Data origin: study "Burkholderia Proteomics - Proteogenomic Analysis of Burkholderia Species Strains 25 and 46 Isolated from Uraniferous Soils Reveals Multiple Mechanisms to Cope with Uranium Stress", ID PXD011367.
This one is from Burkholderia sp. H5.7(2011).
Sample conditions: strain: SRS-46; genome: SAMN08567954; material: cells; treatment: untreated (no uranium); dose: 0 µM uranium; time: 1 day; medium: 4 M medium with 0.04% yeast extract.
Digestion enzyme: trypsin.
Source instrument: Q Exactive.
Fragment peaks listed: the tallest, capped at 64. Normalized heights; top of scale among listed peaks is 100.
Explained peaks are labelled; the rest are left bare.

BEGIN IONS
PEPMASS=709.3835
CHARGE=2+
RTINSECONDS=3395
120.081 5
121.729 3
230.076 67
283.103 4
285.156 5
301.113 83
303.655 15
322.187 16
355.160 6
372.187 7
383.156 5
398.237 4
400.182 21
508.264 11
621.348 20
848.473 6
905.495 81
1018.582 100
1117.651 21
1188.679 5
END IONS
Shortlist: unidentified